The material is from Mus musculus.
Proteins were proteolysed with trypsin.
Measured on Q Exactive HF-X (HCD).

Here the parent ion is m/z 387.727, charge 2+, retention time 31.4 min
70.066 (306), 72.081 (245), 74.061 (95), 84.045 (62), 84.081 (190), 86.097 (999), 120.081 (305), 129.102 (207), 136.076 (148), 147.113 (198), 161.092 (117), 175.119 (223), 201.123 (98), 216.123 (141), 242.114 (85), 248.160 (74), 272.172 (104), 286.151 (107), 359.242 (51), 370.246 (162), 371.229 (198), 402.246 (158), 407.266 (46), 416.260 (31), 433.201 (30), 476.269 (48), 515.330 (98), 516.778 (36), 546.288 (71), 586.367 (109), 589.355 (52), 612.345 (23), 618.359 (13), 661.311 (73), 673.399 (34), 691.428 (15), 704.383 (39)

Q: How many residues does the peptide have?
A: It contains 8 residues.

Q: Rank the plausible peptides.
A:
1. TSALGLGR - 0.99

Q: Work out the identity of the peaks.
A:
y1	175.119
y4	402.246
y5	515.330
y6	586.367
y7	673.399
b3-H2O	242.114
a1	74.061
a2	161.092
imm. L/I	86.097

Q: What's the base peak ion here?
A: Assignment for m/z 86.097: imm. L/I, i.e. the immonium ion of leucine or isoleucine.